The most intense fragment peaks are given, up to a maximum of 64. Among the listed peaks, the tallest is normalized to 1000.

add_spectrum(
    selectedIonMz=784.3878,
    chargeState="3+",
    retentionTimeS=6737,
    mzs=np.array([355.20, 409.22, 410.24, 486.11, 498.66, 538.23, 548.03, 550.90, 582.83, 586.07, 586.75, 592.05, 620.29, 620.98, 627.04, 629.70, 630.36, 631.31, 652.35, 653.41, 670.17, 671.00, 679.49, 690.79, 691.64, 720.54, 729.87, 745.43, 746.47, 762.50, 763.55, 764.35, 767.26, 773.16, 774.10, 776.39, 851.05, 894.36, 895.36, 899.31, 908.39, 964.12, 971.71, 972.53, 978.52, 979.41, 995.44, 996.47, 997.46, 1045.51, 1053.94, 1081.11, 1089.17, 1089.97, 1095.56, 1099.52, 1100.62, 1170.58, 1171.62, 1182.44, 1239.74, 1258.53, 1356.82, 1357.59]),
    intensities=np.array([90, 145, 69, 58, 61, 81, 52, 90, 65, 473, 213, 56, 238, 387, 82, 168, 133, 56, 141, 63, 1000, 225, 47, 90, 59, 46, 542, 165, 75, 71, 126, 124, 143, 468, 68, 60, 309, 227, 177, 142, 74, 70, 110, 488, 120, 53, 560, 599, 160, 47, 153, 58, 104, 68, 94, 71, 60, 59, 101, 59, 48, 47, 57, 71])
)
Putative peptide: [TMT6plex]-LVGMDPEQASVTNQNEYAR
Estimated confidence: confident, 99%
Lower-ranked matches: none in contention
Mass error: -0.4 ppm
Bonds covered: 13 of 18
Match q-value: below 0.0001
Protein match: Palmitoyltransferase ZDHHC20 (ZDHHC20, Q5W0Z9)
Position in protein: 296-314
Protein's organism: Homo sapiens
Precursor neutral mass: 2350.142 Da
Peak annotations: 409.22 is y3; 538.23 is y4; 548.03 is y9++; 586.07 is b9++; 620.29 is b10-H2O++; 627.04 is y11++; 629.70 is b10++; 630.36 is b4; 631.31 is b4 isotope; 652.35 is y5; 653.41 is y5 isotope; 670.17 is b11-H2O++; 690.79 is y12++; 720.54 is b12-H2O++; 729.87 is b12++; 745.43 is b5; 894.36 is y7; 978.52 is y8-NH3; 979.41 is y8-NH3 isotope; 995.44 is y8; 1053.94 is b17++; 1089.17 is b18++; 1099.52 is b8; 1100.62 is b8 isotope; 1170.58 is b9; 1356.82 is b11

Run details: In terms of species, the sample is from Homo sapiens. The digestion used trypsin. Precursors were fragmented using CID; instrument: Orbitrap Fusion. MS2 resolution: low (0.5 m/z tolerance).